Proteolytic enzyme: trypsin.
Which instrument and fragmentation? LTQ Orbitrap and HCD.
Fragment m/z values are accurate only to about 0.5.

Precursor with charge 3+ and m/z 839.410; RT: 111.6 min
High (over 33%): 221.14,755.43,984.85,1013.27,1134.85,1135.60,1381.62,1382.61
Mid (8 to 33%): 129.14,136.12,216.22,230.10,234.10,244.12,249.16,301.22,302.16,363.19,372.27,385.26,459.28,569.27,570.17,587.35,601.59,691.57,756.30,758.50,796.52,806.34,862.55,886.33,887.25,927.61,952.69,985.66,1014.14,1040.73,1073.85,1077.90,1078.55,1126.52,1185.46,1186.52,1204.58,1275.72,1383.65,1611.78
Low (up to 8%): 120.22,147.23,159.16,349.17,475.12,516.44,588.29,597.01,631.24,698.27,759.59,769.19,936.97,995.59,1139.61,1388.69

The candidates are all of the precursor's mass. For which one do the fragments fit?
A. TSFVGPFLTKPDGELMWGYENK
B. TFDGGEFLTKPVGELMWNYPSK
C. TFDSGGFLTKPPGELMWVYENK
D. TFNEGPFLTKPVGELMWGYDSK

Chosen: D (TFNEGPFLTKPVGELMWGYDSK). Matches (b and y ions) = 8 for A, 7 for B, 4 for C and 20 for D.

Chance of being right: 99%
Peak assignments: 120.22: F immonium, 129.14: y1-H2O+, 136.12: Y immonium, 147.23: y1+, 159.16: W immonium, 216.22: y2-H2O+, 221.14: a2+, 234.10: y2+, 249.16: b2+, 349.17: y3+, 363.19: b3+, 475.12: b4-NH3+, 569.27: y5+, 570.17: y5+ M+1, 691.57: y12++, 755.43: y6+ or y13++, 862.55: y15++, 886.33: y7+, 887.25: y7+ M+1, 984.85: y17++, 1013.27: y18++, 1077.90: y19++, 1134.85: y20++, 1135.60: b10+, 1185.46: y10+ or b21++, 1381.62: y12+, 1388.69: b13+